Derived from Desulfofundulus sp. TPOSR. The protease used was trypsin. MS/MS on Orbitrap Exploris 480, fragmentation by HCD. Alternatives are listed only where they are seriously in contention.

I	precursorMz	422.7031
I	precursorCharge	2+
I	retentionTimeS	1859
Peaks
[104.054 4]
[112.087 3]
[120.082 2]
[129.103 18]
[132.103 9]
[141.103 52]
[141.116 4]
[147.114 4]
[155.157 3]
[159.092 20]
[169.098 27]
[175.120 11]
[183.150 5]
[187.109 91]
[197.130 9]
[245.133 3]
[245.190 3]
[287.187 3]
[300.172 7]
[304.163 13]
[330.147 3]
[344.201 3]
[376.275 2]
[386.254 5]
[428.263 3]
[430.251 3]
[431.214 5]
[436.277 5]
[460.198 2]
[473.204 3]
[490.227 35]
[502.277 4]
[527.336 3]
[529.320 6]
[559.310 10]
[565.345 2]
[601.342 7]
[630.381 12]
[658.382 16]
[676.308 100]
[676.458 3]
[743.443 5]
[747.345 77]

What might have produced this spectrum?
PAWGEER (98%)

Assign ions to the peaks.
676.31: y5
747.35: y6
141.10: a2
490.23: y4
169.10: b2
159.09: immonium W
304.16: y2
175.12: y1
330.15: y5-NH3++
473.20: y4-NH3
112.09: immonium R-NH3

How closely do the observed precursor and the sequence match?
Taking 422.7010 as the calculated m/z, the error equals +4.9 ppm.